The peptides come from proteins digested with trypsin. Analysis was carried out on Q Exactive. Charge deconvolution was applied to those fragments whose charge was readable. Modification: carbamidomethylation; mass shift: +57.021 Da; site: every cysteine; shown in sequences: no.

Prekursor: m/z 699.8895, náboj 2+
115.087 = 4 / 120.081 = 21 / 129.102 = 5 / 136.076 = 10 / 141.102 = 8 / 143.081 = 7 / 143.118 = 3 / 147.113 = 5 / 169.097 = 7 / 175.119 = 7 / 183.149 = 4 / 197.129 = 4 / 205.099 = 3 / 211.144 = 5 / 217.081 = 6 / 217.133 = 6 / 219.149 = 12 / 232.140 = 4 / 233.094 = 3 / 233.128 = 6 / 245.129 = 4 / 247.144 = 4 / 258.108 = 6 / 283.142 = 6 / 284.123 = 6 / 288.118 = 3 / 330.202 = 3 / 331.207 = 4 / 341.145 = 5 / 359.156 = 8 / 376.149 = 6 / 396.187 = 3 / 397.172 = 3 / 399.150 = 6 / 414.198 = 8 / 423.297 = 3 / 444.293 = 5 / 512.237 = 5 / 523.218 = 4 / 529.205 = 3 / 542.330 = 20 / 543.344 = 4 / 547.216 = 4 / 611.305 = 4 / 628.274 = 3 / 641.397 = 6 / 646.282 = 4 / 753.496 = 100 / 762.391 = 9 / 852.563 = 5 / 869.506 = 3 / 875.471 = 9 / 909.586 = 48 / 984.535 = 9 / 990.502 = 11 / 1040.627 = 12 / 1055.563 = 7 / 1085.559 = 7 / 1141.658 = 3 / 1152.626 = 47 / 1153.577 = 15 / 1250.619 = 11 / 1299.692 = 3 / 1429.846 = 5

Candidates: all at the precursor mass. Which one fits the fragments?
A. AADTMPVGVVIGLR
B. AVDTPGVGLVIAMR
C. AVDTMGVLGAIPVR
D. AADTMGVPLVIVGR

Chosen: D (AADTMGVPLVIVGR). Per candidate, the matched b and y ions number 7 for A, 1 for B, 1 for C and 13 for D.

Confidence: near certain
Annotated peaks:
115.087 a2
143.081 b2
175.119 y1
183.149 internal PL-CO
197.129 internal VP
205.099 internal TM-CO
211.144 internal PL
217.081 internal DT
232.140 y2
233.094 internal TM
258.108 b3
288.118 internal ADT
331.207 y3
341.145 b4-H2O
359.156 b4
423.297 internal PLVI
444.293 y4
529.205 b6-H2O
547.216 b6
628.274 b7-H2O
646.282 b7
753.496 y7
852.563 y8
909.586 y9
1040.627 y10